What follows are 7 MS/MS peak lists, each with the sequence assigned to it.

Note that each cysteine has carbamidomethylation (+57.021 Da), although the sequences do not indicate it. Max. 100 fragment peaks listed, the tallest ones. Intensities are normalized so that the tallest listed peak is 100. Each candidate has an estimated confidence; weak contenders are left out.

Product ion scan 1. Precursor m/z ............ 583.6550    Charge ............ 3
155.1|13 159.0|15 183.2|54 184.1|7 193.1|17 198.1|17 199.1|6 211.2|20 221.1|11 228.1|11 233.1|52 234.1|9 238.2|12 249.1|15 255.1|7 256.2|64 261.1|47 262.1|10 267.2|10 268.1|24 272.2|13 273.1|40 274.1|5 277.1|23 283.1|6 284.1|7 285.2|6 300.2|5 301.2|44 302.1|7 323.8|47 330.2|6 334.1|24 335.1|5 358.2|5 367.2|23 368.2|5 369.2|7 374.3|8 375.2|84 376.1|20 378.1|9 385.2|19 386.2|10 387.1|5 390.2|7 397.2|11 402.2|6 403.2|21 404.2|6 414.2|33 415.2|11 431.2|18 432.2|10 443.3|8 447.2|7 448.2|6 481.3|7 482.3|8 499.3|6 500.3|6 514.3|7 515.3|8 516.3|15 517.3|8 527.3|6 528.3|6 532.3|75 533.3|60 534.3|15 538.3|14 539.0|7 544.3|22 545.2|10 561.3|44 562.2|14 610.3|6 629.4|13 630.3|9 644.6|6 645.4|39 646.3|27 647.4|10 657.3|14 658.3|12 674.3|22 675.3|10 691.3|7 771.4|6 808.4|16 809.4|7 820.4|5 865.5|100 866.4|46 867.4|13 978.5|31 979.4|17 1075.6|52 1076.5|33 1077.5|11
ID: FLNWIPLGYIFETK(+8.01)
Match confidence: 99%
Modifications: a heavy SILAC label on K14 | Calculated mass: 1747.9429 Da | Intensity explained: 50% | Order not fixed by the main ion series: F1-L2
Ion assignments: 155.1 [y1]; 159.0 [immonium W]; 193.1 [y3(2+)]; 233.1 [a2]; 238.2 [y2-H2O]; 256.2 [y2]; 261.1 [b2]; 358.2 [b3-NH3]; 367.2 [y3-H2O]; 375.2 [b3]; 376.1 [b3+i]; 385.2 [y3]; 514.3 [y4-H2O]; 515.3 [y4-NH3]; 532.3 [y4]; 538.3 [y9(2+)]; 561.3 [b4]; 562.2 [b4+i]; 645.4 [y5]; 657.3 [b5-NH3]; 674.3 [b5]; 675.3 [b5+i]; 771.4 [b6]; 808.4 [y6]; 809.4 [y6+i]; 865.5 [y7]; 866.4 [y7+i]; 978.5 [y8]; 979.4 [y8+i]; 1075.6 [y9]; 1076.5 [y9+i]

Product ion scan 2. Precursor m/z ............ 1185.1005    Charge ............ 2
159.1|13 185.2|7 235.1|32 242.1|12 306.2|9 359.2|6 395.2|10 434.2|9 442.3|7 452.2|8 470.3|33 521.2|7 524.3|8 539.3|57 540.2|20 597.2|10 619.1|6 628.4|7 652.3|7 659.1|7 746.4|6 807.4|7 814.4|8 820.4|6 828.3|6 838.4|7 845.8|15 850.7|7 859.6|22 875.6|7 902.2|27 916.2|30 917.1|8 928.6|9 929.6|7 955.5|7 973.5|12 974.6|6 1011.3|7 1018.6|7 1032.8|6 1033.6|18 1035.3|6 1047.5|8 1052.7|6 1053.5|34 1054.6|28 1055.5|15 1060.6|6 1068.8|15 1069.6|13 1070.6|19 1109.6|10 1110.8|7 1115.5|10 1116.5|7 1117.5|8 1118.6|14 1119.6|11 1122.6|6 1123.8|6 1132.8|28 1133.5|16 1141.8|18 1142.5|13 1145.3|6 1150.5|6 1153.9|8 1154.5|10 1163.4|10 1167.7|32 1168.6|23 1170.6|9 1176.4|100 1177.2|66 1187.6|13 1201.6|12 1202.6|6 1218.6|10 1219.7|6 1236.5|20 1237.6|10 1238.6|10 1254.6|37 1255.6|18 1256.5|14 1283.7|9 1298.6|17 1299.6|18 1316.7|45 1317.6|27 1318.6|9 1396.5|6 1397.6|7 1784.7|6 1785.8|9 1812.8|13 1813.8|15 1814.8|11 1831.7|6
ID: R(+10.01)VEELLGR(+10.01)PMDSQWIPHAQS
Match confidence: 99%
Modifications: a heavy SILAC label on R1 and a heavy SILAC label on R8 | Calculated mass: 2368.1861 Da | Intensity explained: 44% | Order not fixed by the main ion series: R1-E3, L5-G7, S12-Q13, H17-A18
Ion assignments: 159.1 [immonium W]; 395.2 [b3]; 442.3 [y4]; 521.2 [y5-H2O]; 524.3 [b4]; 539.3 [y5]; 540.2 [y5+i]; 652.3 [y6]; 807.4 [b7]; 820.4 [y7-H2O]; 838.4 [y7]; 859.6 [b14(2+)]; 916.2 [b15(2+)]; 955.5 [b8-H2O]; 973.5 [b8]; 974.6 [b8+i]; 1052.7 [b9-H2O]; 1053.5 [y9]; 1054.6 [y9+i]; 1068.8 [b18(2+)]; 1070.6 [b9]; 1132.8 [b19(2+)]; 1150.5 [y10-H2O]; 1168.6 [y10]; 1176.4 [precursor-H2O(2+)]; 1201.6 [b10]; 1202.6 [b10+i]; 1299.6 [y11]; 1316.7 [b11]; 1317.6 [b11+i]; 1396.5 [y12]; 1812.8 [b15-H2O]; 1813.8 [b15-H2O+i]

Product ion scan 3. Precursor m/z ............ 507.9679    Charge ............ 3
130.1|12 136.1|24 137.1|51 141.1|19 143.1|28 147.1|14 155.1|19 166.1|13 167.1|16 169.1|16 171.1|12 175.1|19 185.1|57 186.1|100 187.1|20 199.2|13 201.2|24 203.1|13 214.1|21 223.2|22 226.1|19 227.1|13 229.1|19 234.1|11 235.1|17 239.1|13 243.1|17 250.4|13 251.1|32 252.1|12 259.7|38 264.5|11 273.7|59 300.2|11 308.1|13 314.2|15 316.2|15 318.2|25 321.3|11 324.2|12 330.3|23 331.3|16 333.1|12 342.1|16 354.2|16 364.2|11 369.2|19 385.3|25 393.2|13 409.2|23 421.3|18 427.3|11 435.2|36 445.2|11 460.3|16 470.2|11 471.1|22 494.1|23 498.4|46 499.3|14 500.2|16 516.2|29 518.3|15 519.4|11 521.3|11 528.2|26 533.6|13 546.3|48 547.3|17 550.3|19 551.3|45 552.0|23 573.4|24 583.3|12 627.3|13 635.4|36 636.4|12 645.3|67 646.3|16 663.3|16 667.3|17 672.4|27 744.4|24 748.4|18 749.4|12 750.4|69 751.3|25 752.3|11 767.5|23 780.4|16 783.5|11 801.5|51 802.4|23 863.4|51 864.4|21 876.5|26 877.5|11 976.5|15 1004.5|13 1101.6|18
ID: GLLHPQQLHLLSR(+10.01)
Match confidence: 99%
Modifications: a heavy SILAC label on R13 | Calculated mass: 1520.8815 Da | Intensity explained: 22% | Order not fixed by the main ion series: G1-L2, L3-H4, L11-S12
Ion assignments: 143.1 [a2]; 167.1 [y1-H2O]; 171.1 [b2]; 185.1 [y1]; 259.7 [b5(2+)]; 385.3 [y3]; 421.3 [b4]; 435.2 [b8-H2O(2+)]; 498.4 [y4]; 499.3 [y4+i]; 518.3 [b5]; 551.3 [y9(2+)]; 635.4 [y5]; 636.4 [y5+i]; 748.4 [y6]; 876.5 [y7]; 877.5 [y7+i]; 1004.5 [y8]; 1101.6 [y9]

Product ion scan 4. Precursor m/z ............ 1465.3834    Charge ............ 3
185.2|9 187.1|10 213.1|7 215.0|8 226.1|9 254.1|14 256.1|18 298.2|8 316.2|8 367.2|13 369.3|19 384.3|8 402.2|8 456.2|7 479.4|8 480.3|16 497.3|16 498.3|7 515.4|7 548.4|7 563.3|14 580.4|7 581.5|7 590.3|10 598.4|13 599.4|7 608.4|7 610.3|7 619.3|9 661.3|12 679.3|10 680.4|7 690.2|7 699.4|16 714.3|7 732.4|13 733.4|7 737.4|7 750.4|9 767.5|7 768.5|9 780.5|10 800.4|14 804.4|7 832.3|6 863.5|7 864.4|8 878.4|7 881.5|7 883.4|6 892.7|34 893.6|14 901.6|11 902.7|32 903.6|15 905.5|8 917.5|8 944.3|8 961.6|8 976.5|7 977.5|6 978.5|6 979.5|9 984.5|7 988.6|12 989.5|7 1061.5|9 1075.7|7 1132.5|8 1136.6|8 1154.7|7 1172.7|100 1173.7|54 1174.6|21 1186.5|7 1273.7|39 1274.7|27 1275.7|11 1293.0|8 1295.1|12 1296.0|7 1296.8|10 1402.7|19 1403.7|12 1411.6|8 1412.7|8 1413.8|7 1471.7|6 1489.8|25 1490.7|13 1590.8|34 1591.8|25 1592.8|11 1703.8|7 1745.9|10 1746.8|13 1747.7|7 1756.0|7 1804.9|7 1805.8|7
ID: TITYEAAQTDDNSGDLDPGVLLTAQTITSETPSSTTTTQITK(+8.01)
Match confidence: 99%
Modifications: a heavy SILAC label on K42 | Calculated mass: 4393.1275 Da | Intensity explained: 56% | Order not fixed by the main ion series: T1-I2, Y4-E5, D10-D17, P18-Q25, T26-I27, S29-E30, T41-K42
Ion assignments: 185.2 [y3(2+)]; 187.1 [a2]; 215.0 [b2]; 256.1 [y2]; 298.2 [b3-H2O]; 316.2 [b3]; 369.3 [y3]; 480.3 [y4-NH3]; 497.3 [y4]; 590.3 [b5-H2O]; 598.4 [y5]; 608.4 [b5]; 661.3 [b6-H2O]; 679.3 [b6]; 699.4 [y6]; 732.4 [b7-H2O]; 733.4 [b7-H2O+i]; 750.4 [b7]; 800.4 [y7]; 878.4 [b8]; 901.6 [y8]; 902.7 [y17(2+)]; 979.5 [b9]; 988.6 [y9]; 989.5 [y9+i]; 1075.7 [y10]; 1136.6 [b22-H2O(2+)]; 1154.7 [y11-H2O]; 1172.7 [y11]; 1173.7 [y11+i]; 1273.7 [y12]; 1274.7 [y12+i]; 1293.0 [y25(2+)]; 1402.7 [y13 or b27(2+)]; 1471.7 [y14-H2O]; 1489.8 [y14]; 1490.7 [y14+i]; 1590.8 [y15]; 1591.8 [y15+i]; 1804.9 [y17]; 1805.8 [y17+i]

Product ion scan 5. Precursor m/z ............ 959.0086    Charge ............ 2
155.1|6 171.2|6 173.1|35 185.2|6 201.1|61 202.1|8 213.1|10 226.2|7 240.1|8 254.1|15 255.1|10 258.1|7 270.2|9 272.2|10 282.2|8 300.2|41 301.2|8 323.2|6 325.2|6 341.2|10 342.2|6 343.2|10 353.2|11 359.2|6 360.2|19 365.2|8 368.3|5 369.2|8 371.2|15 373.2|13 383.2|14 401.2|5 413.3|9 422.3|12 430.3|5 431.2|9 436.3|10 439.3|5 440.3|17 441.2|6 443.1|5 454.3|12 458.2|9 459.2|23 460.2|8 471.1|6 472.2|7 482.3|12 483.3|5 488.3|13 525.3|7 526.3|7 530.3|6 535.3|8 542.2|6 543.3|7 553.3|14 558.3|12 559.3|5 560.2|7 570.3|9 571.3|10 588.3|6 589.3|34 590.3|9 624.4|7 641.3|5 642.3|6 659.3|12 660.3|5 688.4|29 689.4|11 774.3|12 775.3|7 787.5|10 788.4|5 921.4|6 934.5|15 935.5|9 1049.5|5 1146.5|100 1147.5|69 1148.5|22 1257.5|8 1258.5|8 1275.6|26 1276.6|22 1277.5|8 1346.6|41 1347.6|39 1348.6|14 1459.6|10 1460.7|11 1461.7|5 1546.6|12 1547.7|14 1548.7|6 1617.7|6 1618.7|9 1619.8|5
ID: SLVASLAEPDFVVTDFAK(+8.01)
Match confidence: 99%
Modifications: a heavy SILAC label on K18 | Calculated mass: 1916.0022 Da | Intensity explained: 61% | Order not fixed by the main ion series: S1-L2
Ion assignments: 155.1 [y1]; 173.1 [a2]; 201.1 [b2]; 226.2 [y2]; 272.2 [a3]; 282.2 [b3-H2O]; 300.2 [b3]; 343.2 [a4]; 353.2 [b4-H2O]; 371.2 [b4]; 373.2 [y3]; 430.3 [a5]; 440.3 [b5-H2O]; 458.2 [b5]; 471.1 [y4-NH3]; 488.3 [y4]; 525.3 [y9(2+)]; 543.3 [a6]; 553.3 [b6-H2O]; 571.3 [b6]; 589.3 [y5]; 590.3 [y5+i]; 624.4 [b7-H2O]; 642.3 [b7]; 688.4 [y6]; 689.4 [y6+i]; 787.5 [y7]; 788.4 [y7+i]; 934.5 [y8]; 935.5 [y8+i]; 1049.5 [y9]; 1146.5 [y10]; 1147.5 [y10+i]; 1275.6 [y11]; 1276.6 [y11+i]; 1346.6 [y12]; 1347.6 [y12+i]; 1459.6 [y13]; 1546.6 [y14]; 1547.7 [y14+i]; 1617.7 [y15]

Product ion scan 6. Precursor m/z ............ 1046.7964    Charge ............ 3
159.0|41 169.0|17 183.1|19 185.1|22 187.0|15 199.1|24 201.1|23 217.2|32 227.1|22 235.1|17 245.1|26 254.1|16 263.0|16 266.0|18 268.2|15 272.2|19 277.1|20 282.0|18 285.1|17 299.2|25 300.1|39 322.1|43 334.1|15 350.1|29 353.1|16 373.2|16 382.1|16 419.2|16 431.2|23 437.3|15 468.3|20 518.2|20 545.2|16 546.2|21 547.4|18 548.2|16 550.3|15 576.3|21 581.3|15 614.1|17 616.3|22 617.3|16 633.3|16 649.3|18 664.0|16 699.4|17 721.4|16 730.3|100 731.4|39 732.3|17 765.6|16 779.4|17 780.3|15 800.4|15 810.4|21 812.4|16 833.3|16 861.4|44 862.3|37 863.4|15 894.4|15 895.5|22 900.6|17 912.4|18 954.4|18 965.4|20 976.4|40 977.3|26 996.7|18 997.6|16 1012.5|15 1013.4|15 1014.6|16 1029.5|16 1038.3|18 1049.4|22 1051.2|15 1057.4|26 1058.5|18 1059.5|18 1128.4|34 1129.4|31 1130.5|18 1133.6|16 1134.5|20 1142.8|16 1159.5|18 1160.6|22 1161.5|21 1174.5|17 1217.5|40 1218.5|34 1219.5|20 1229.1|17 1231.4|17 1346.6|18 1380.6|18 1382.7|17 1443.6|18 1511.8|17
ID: WYYPFHYAPFASDFEGIADMPSDFEK(+8.01)
Match confidence: 99%
Modifications: a heavy SILAC label on K26 | Calculated mass: 3137.3673 Da | Intensity explained: 31% | Order not fixed by the main ion series: W1-Y2, Y3-H6, P9-A11, S12-F14, I17-A18, F24-K26
Ion assignments: 159.0 [immonium W]; 322.1 [a2]; 350.1 [b2]; 431.2 [y3]; 546.2 [y4]; 616.3 [y5-NH3]; 633.3 [y5]; 730.3 [y6]; 731.4 [y6+i]; 861.4 [y7]; 894.4 [b6]; 976.4 [y8]; 977.3 [y8+i]; 1057.4 [b7]; 1058.5 [b7+i]; 1128.4 [b8]; 1160.6 [y10]; 1217.5 [y11]; 1218.5 [y11+i]; 1346.6 [y12]; 1443.6 [b11]

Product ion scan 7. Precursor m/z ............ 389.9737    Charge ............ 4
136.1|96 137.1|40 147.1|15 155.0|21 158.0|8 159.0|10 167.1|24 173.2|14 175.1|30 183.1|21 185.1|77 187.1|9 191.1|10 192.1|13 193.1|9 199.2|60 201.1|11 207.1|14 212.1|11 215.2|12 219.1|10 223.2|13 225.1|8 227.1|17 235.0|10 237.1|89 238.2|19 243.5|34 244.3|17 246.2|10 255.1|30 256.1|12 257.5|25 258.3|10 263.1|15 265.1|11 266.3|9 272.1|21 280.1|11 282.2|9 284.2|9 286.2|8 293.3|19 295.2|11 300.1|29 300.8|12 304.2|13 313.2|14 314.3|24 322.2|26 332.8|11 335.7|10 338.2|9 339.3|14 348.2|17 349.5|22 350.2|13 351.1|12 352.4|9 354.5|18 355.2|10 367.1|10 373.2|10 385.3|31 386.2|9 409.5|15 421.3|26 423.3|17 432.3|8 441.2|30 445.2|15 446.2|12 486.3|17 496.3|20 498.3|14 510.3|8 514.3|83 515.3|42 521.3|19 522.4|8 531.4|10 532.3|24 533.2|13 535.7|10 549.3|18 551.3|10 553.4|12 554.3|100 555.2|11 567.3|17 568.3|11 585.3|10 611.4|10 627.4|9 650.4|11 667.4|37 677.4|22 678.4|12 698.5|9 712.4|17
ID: LLR(+10.01)PHAFYQVHR(+10.01)
Match confidence: 99%
Modifications: a heavy SILAC label on R3 and a heavy SILAC label on R12 | Calculated mass: 1555.8639 Da | Intensity explained: 19% | Order not fixed by the main ion series: R3-H5
Ion assignments: 136.1 [immonium Y]; 185.1 [y1]; 199.2 [a2]; 227.1 [b2]; 322.2 [y2]; 421.3 [y3]; 423.3 [b7(2+)]; 549.3 [y4]; 627.4 [b5]; 698.5 [b6]; 712.4 [y5]

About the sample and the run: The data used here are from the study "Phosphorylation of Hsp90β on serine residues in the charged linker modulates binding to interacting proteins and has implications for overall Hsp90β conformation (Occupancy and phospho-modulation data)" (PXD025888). organism=Homo sapiens. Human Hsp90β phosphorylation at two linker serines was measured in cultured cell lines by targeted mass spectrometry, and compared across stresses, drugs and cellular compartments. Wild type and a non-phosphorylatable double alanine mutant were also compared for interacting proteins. Recorded on Orbitrap Fusion. Low-resolution MS/MS; allow 0.5 m/z on fragment masses.